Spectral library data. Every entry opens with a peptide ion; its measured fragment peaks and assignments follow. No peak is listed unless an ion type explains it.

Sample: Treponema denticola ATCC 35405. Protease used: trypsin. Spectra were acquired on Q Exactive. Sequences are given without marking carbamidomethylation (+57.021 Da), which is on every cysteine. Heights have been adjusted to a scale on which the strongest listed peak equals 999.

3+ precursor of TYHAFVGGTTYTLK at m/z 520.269
120.081 (814) (immonium F)
129.102 (410) (y1-H2O)
130.086 (452) (y1-NH3)
136.076 (444) (immonium Y)
147.113 (654) (y1)
157.097 (106) (int(VG))
181.108 (140) (int(HA-CO))
191.119 (60) (int(AF-CO))
209.103 (603) (int(HA))
219.113 (70) (int(AF))
237.123 (630) (a2)
247.107 (148) (b2-H2O)
260.197 (424) (y2)
265.119 (208) (b2)
301.129 (234) (int(YH))
348.156 (198) (int(TTY-H2O))
356.172 (143) (int(HAF))
361.245 (439) (y3)
366.166 (178) (int(TTY))
372.168 (168) (int(YHA))
383.211 (63) (y7-H2O²⁺)
384.167 (275) (b3-H2O)
402.177 (999) (b3)
445.221 (125) (a4)
473.213 (655) (b4)
506.295 (59) (y4-H2O)
524.311 (304) (y4)
592.288 (176) (a5)
602.276 (140) (b5-H2O)
620.284 (286) (b5)
625.352 (250) (y5)
783.426 (52) (y7)
822.436 (141) (y8-H2O)
840.443 (236) (y8)
Est. probability: 99%

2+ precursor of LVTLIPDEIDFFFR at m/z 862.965
120.080 (63) (immonium F)
158.092 (17) (y1-NH3)
175.118 (133) (y1)
183.112 (28) (int(VT-H2O))
185.091 (21) (int(PD-CO))
185.164 (200) (a2)
187.144 (162) (int(TL-CO))
197.127 (23) (int(TL-H2O))
199.180 (54) (int(LI-CO))
201.123 (48) (int(VT))
213.087 (50) (int(PD))
213.159 (305) (b2)
215.138 (229) (int(TL))
227.175 (92) (int(LI))
245.076 (19) (int(DE))
267.148 (20) (int(FF-CO))
295.144 (29) (int(FF))
296.196 (573) (b3-H2O)
305.160 (48) (y2-NH3)
310.211 (41) (int(TLI-H2O))
314.206 (428) (b3)
322.187 (32) (y2)
328.222 (162) (int(TLI))
342.128 (108) (int(PDE))
399.296 (83) (a4)
409.279 (244) (b4-H2O)
410.171 (21) (int(DFF))
427.290 (106) (b4)
452.227 (24) (y3-NH3)
455.214 (47) (int(IPDE))
469.254 (35) (y3)
570.239 (77) (int(PDEID))
593.283 (21) (y9²⁺)
599.295 (24) (y4-NH3)
616.322 (426) (y4)
714.322 (22) (y5-NH3)
717.305 (32) (int(PDEIDF))
731.347 (47) (y5)
844.435 (78) (y6)
955.457 (24) (y7-H2O)
973.474 (262) (y7)
1071.480 (21) (y8-NH3)
1088.501 (69) (y8)
1167.545 (19) (y9-H2O)
1168.528 (32) (y9-NH3)
1185.554 (999) (y9)
1298.641 (86) (y10)
1411.724 (28) (y11)
1512.762 (46) (y12)
Est. probability: 99%

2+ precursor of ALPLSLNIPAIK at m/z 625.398
129.102 (321) (y1-H2O)
130.086 (144) (y1-NH3)
141.102 (51) (int(PA-CO))
147.113 (188) (y1)
157.133 (348) (a2)
169.097 (207) (int(PA))
173.128 (102) (int(LS-CO))
183.149 (881) (int(LP-CO))
185.128 (98) (b2)
200.139 (65) (int(LN-CO))
201.123 (139) (int(LS))
211.144 (318) (int(LP))
228.134 (94) (int(LN))
242.185 (40) (y2-H2O)
254.186 (32) (a3)
260.196 (172) (y2)
280.165 (105) (int(PLS-H2O))
282.181 (238) (b3)
298.176 (162) (int(PLS))
315.166 (195) (int(SLN))
325.188 (23) (int(NIP))
331.234 (54) (y3)
341.219 (23) (int(LNI))
411.261 (24) (y4-NH3)
428.288 (999) (y4)
524.329 (29) (y10-H2O²⁺)
525.304 (156) (int(PLSLN))
541.375 (80) (y5)
638.386 (158) (y6-NH3)
655.414 (114) (y6)
709.426 (28) (b7)
768.499 (72) (y7)
855.528 (409) (y8)
968.613 (119) (y9)
1065.663 (44) (y10)
Est. probability: 99%

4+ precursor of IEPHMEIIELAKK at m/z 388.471
129.102 (999) (y1-H2O)
130.086 (203) (y1-NH3)
147.113 (356) (y1)
215.139 (320) (a2)
225.123 (191) (b2-H2O)
243.134 (256) (b2)
257.197 (41) (y2-H2O)
275.209 (151) (y2)
346.245 (139) (y3)
366.159 (39) (int(PHM))
380.140 (64) (int(HME-H2O))
398.149 (66) (int(HME))
459.329 (131) (y4)
495.201 (227) (int(EPHM))
570.363 (89) (y5-H2O)
580.290 (40) (a5)
588.374 (147) (y5)
608.288 (132) (b5)
719.317 (62) (b6-H2O)
737.329 (81) (b6)
Est. probability: 99%